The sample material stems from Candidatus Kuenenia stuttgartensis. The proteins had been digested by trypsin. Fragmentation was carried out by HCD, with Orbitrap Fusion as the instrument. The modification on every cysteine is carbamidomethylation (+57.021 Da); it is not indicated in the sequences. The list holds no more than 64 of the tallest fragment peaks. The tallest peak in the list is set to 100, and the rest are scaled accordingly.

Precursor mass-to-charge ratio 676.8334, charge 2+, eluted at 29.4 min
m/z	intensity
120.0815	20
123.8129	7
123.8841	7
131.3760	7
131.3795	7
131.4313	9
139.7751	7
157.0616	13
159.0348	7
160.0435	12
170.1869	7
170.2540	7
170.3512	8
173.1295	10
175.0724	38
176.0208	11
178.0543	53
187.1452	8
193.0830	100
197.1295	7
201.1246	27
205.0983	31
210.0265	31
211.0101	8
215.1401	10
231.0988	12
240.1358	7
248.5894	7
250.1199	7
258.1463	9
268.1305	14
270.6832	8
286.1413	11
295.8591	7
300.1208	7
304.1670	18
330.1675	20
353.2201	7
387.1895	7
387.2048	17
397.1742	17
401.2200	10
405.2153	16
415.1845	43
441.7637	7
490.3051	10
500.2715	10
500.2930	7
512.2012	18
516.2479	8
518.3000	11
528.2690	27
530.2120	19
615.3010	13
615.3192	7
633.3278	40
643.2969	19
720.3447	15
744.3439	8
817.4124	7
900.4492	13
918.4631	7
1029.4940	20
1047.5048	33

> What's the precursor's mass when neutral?
The neutral mass is 1351.652 Da, from (m/z − 1.00728) × 2.

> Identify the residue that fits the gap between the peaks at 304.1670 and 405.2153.
Subtraction gives 101.0483, which matches the residue mass of threonine (T) (101.0477).

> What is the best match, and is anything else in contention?
* FGVTLDPSTEISS, almost certain

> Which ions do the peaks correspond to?
y2 193.0830, y7 720.3447, b2 205.0983, b3 304.1670, b4 405.2153, b5 518.3000, b6 633.3278, b8 817.4124, b9 918.4631, b10 1047.5048, y2-H2O 175.0724, b4-H2O 387.2048, b5-H2O 500.2930, b6-H2O 615.3192, b9-H2O 900.4492, b10-H2O 1029.4940, a5 490.3051, int(VT-CO) 173.1295, int(TL-CO) 187.1452, int(TL-H2O) 197.1295, int(VT) 201.1246, int(TL) 215.1401, int(TE) 231.0988, int(GVT-H2O) 240.1358, int(GVT) 258.1463, int(PST-H2O) 268.1305, int(PST) 286.1413, int(DPS) 300.1208, int(TLD) 330.1675, int(PSTE) 415.1845, int(PSTEI) 528.2690, int(PSTEIS) 615.3010, F immonium 120.0815

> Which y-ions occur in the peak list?
y2 and y7.

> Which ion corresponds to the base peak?
You are looking at y2 at m/z 193.0830, which corresponds to the last 2 residues (SS), charge 1+.

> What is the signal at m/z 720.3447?
m/z: 720.3447 | Ion: y7 | Description: the last 7 residues (PSTEISS), charge 1+